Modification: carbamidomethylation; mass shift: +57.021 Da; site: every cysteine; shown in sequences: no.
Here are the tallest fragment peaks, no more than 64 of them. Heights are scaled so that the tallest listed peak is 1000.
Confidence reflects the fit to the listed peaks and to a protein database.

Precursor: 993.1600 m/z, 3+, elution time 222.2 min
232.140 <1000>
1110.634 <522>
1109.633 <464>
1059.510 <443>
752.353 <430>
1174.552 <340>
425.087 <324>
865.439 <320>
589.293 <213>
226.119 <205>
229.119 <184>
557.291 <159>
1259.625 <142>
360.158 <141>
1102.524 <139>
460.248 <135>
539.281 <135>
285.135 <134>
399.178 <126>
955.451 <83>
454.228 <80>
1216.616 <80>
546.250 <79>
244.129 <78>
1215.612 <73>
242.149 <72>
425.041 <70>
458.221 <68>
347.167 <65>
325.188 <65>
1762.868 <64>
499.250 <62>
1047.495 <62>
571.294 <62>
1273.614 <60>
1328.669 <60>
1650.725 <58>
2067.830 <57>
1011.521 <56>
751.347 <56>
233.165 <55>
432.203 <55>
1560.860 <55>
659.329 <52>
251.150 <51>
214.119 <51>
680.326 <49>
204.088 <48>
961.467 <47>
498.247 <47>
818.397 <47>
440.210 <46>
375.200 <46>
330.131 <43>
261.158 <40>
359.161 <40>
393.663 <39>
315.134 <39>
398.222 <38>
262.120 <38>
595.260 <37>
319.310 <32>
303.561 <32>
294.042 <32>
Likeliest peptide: VDDKVNFHFILFNNVDGHLYELDGR via the M+1 peak
Conf.: 90%
Competing matches: -
Calculated monoisotopic mass: 2975.4566 Da | Explained intensity: 63% | Cleavages seen: 17 of 24 | From protein: Ubiquitin carboxyl-terminal hydrolase isozyme L1 (UCHL1, P09936) | Location: 154-178 | Organism: Homo sapiens | Order taken from the database: V1-D3, N6-F7, L11-F12, G17-H18, G24-R25
Fragment ions:
ion	m/z
y2+	232.140
y9+	1059.510
y6+	752.353
y10+	1174.552
y7+	865.439
y5+	589.293
internal LD	229.119
b5+	557.291
b9+	1102.524
y4+	460.248
b5-H2O+	539.281
internal FH	285.135
internal NFH	399.178
b8+	955.451
b10+ iso1	1216.616
internal DK	244.129
b10+	1215.612
b4+	458.221
y3+	347.167
b18-H2O++	1047.495
y5-H2O+	571.294
y11+	1273.614
y17++	1011.521
y13++	751.347
internal FI-CO	233.165
internal FHF	432.203
internal HL	251.150
internal VN	214.119
internal VNFH	498.247
b7+	818.397
b4-H2O+	440.210
internal LFN	375.200
b3+	330.131
internal FI	261.158
internal NF	262.120

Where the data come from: Species sampled: Homo sapiens. Recorded for this sample: material: eutopic endometrial stromal cells; method: SILAC spike-in standard, Q Exactive LC-MS/MS. The protease used was trypsin. The fragmentation method was HCD.